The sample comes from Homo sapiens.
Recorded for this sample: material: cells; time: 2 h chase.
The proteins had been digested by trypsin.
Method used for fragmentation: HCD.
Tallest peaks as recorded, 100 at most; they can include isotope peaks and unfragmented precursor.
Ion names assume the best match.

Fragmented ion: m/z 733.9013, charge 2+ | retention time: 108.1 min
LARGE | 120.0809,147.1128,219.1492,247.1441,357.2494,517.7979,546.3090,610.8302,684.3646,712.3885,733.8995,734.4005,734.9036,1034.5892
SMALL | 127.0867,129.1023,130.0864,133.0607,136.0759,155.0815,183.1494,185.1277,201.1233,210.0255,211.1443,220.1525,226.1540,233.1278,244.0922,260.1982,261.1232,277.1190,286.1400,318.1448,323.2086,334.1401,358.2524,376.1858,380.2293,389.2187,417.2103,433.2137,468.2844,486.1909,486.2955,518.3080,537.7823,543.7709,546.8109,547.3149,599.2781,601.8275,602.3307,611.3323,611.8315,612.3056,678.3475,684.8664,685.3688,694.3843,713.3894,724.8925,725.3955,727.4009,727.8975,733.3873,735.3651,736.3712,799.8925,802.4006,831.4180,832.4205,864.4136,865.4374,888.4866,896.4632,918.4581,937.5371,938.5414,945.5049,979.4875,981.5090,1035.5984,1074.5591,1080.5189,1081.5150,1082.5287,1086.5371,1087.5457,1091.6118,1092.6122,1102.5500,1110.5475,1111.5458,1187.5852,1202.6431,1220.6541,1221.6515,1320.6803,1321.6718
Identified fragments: 147.1128 [y1], 260.1982 [y2], 357.2494 [y3], 486.2955 [y4], 712.3885 [y6], 937.5371 [y8], 1034.5892 [y9], 517.7979 [y9 2+], 1091.6118 [y10], 546.3090 [y10 2+], 1220.6541 [y11], 610.8302 [y11 2+], 684.3646 [y12 2+], 247.1441 [b2], 376.1858 [b3], 981.5090 [b9], 1110.5475 [b10], 1320.6803 [b12], 129.1023 [y1-H2O], 130.0864 [y1-NH3], 468.2844 [y4-H2O], 694.3843 [y6-H2O], 1202.6431 [y11-H2O], 601.8275 [y11-H2O 2+], 219.1492 [a2], 724.8925 [p-H2O 2+], 733.8995 [p 2+], 127.0867 [internal GP-CO], 155.0815 [internal GP], 183.1494 [internal PL-CO], 211.1443 [internal PL], 226.1540 [internal PK], 277.1190 [internal FE], 323.2086 [internal PPK], 334.1401 [internal FEG], 380.2293 [internal GPPK], 678.3475 [internal PPKPEE], 120.0809 [F immonium], 220.1525 [a2 isotope], 358.2524 [y3 isotope], 546.8109 [y10 2+ isotope], 547.3149 [y10 2+ 2nd isotope], 602.3307 [y11-H2O 2+ isotope], 611.3323 [y11 2+ isotope], 611.8315 [y11 2+ 2nd isotope], 684.8664 [y12 2+ isotope], 685.3688 [y12 2+ 2nd isotope], 713.3894 [y6 isotope], 725.3955 [p-H2O 2+ isotope], 734.4005 [p 2+ isotope], 734.9036 [p 2+ 2nd isotope], 938.5414 [y8 isotope], 1035.5984 [y9 isotope], 1092.6122 [y10 isotope], 1111.5458 [b10 isotope], 1221.6515 [y11 isotope]
Call: VFEGPPKPEEPLK - confident, 99%
Mods: none
Matched intensity: 77%
Bond coverage: 10 of 12
Organism: Homo sapiens